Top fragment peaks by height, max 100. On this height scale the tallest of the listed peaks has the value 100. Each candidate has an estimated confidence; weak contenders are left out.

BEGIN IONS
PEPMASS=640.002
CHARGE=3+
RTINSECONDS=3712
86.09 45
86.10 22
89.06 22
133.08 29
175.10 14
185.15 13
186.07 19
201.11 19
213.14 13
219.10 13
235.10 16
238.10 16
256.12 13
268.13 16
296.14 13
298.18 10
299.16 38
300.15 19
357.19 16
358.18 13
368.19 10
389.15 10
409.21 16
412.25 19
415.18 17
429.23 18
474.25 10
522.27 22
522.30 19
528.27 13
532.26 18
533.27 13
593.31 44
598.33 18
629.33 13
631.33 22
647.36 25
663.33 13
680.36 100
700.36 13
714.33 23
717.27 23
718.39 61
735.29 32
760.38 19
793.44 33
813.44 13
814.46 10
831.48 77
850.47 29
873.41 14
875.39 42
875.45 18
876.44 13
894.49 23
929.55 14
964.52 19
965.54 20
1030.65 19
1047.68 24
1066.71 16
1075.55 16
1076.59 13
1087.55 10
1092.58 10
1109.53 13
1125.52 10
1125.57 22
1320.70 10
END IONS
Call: NALLWDLQNGLSALYAR
Confidence: 90%
Alternatives: none
Molecular formula: C87H136N24O25
Explained intensity: 19%
Cleavages seen: 7 of 16
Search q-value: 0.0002
Measured neutral mass: 1916.984 Da
Order taken from the database: N1-W5, D6-L7, S12-A13, L14-R17
Peak labels:
- imm L/I, 86.10
- y9-NH3++, 474.25
- y4, 522.30
- b5, 598.33
- y6, 680.36
- y8, 850.47
- y9, 964.52
- y10-NH3, 1075.55
- y10, 1092.58
- b10, 1125.57
- y12, 1320.70

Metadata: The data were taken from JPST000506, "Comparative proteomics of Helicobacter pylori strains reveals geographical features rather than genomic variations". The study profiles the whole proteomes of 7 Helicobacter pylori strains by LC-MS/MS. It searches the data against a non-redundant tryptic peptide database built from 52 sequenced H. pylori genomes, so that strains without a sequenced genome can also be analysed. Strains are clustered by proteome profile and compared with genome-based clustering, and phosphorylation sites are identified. Bacterial cell lysates digested with trypsin, with phosphopeptide analysis; LC-MS/MS on Q Exactive and TripleTOF 5600 instruments. The sample: organism: Helicobacter pylori. The peptides result from digestion with trypsin.